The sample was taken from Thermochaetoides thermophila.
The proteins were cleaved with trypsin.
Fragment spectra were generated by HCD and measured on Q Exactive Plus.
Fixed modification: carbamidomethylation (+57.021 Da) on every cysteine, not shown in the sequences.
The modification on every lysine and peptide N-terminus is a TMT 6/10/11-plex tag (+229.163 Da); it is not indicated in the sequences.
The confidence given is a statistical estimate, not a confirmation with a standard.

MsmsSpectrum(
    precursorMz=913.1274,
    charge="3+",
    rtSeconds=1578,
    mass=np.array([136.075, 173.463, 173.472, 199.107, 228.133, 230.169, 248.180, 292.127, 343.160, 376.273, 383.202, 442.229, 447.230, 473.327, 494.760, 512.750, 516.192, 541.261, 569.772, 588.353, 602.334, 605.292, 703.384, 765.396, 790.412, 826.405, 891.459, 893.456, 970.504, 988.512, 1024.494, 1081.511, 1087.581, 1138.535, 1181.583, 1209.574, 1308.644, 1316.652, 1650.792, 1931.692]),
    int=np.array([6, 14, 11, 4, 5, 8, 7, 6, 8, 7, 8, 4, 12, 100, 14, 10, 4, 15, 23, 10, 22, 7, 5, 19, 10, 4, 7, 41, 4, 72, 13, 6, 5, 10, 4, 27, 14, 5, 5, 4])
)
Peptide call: ESGVYQMGGAVLNDVPTSDDPK
Confidence: high, 99%
Modifications: only the fixed ones | Molecular formula: C112[13C]8H191N27[15N]2O41S | Monoisotopic mass: 2736.3682 Da | Precursor mass error: -2.9 ppm | Intensity explained: 79% | Taxon: Chaetomium thermophilum | Neutral mass: 2736.360 Da | Order taken from the database: E1-V4, N13-D14
Explained peaks: Imm-Y (136.075); int PT (199.107); int LN (228.133); intact tag (230.169); int YQ (292.127); int LND (343.160); y1 (376.273); int VLND (442.229); y2 (473.327); y7²⁺ (494.760); int PTSDD (516.192); y3 (588.353); b4 (602.334); y4 (703.384); b5 (765.396); y5 (790.412); y6 (891.459); b6 (893.456); y7-H2O (970.504); y7 (988.512); b7 (1024.494); b8 (1081.511); y8 (1087.581); b9 (1138.535); y21-NH3²⁺ (1181.583); b10 (1209.574); b11 (1308.644); y10 (1316.652); b14 (1650.792)